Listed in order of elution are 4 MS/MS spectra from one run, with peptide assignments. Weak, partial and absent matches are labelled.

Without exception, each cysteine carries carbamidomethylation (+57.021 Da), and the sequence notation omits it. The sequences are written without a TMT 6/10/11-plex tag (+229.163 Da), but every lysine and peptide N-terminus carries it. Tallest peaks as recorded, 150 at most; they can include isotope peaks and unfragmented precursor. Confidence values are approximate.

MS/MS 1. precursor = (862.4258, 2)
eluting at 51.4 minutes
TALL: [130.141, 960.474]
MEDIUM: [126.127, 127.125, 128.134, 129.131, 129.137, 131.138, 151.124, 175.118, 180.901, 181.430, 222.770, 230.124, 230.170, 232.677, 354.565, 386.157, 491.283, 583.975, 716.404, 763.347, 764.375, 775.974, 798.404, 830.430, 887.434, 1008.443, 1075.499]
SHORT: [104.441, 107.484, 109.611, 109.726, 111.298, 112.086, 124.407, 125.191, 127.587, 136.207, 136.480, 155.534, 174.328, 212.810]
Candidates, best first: {"FNSAN(deam)EDNVTQVR": "moderate"}
Labelled peaks:
* 112.086 = Imm-R-NH3
* 126.127 = reporter
* 127.125 = reporter
* 128.134 = reporter
* 129.131 = reporter
* 129.137 = reporter
* 130.141 = reporter
* 131.138 = reporter
* 175.118 = y1
* 230.170 = intact tag
* 491.283 = b2
* 716.404 = y6
* 764.375 = b5
* 960.474 = y8
* 1008.443 = b7
* 1075.499 = y9

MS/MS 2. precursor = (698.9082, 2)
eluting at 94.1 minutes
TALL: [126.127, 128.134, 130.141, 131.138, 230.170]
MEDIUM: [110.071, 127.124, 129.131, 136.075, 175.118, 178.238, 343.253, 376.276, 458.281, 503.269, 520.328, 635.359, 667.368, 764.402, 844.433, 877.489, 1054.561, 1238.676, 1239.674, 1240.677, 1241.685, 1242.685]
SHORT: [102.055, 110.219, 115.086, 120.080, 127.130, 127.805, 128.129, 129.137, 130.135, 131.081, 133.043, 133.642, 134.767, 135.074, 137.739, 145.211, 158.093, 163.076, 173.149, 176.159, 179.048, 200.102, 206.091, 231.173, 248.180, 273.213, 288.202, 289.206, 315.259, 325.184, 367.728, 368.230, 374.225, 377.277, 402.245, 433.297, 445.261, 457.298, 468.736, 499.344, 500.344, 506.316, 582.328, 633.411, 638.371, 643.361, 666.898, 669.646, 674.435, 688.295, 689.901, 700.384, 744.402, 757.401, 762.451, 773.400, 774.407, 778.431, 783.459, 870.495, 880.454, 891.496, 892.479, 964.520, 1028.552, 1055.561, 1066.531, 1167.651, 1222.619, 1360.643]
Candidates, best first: {"LYEQ(deam)LSGK": "very strong"}
Calculated monoisotopic mass: 1395.8015 Da | Bond coverage: 7 of 7 | Source protein: Phosphatidylethanolamine-binding protein 1 (PEBP1, A0ABI7Z938)
Labelled peaks:
* 102.055 = Imm-E
* 126.127 = reporter
* 127.124 = reporter
* 127.130 = reporter
* 128.129 = reporter
* 128.134 = reporter
* 129.131 = reporter
* 129.137 = reporter
* 130.135 = reporter
* 130.141 = reporter
* 131.138 = reporter
* 136.075 = Imm-Y
* 230.170 = intact tag
* 231.173 = intact tag isotope
* 315.259 = a1
* 343.253 = b1
* 376.276 = y1
* 377.277 = y1 isotope
* 433.297 = y2
* 506.316 = b2
* 520.328 = y3
* 633.411 = y4
* 635.359 = b3
* 689.901 = p-H2O++
* 762.451 = y5
* 764.402 = b4
* 877.489 = b5
* 891.496 = y6
* 964.520 = b6
* 1054.561 = y7
* 1055.561 = y7 isotope

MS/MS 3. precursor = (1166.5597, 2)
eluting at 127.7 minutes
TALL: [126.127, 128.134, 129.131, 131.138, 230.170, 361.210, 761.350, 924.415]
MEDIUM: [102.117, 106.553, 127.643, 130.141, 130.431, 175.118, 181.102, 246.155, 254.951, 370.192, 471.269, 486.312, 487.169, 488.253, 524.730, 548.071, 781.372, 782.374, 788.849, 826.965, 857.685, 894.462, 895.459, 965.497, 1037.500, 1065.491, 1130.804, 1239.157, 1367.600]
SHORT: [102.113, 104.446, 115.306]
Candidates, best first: {"MYGAELASVDFQQASEEAR isolated at M+1": "strong"}
Calculated monoisotopic mass: 2330.1052 Da | Bond coverage: 7 of 18 | Source protein: Serpin domain-containing protein (SERPINB1, A0ABI7ZJH1)
Labelled peaks:
* 126.127 = reporter
* 128.134 = reporter
* 129.131 = reporter
* 130.141 = reporter
* 131.138 = reporter
* 175.118 = y1
* 230.170 = intact tag
* 246.155 = y2
* 361.210 = b1
* 524.730 = y9-NH3++
* 781.372 = b5
* 782.374 = b5 isotope
* 894.462 = b6
* 895.459 = b6 isotope
* 965.497 = b7
* 1065.491 = y9

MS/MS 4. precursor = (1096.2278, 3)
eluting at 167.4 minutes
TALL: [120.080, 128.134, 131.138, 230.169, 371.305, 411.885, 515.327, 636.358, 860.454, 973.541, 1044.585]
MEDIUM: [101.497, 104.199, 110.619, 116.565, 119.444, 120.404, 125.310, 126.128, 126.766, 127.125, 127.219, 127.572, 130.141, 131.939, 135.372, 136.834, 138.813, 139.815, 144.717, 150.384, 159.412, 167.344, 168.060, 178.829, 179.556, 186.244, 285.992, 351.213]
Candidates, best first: {"LGTTEELANLAAFLCSDYASWIN(deam)GAVIR isolated at M+1": "weak"}
Labelled peaks:
* 120.080 = Imm-F
* 126.128 = reporter
* 127.125 = reporter
* 128.134 = reporter
* 130.141 = reporter
* 131.138 = reporter
* 230.169 = intact tag
* 515.327 = y5
* 860.454 = b6
* 973.541 = b7
* 1044.585 = b8

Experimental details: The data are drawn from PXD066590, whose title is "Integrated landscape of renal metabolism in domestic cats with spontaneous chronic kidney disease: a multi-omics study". Material from Felis catus was analysed. Recorded for this sample: material: kidney cortex. Digestion enzyme: trypsin. Data acquired on Orbitrap Fusion Lumos.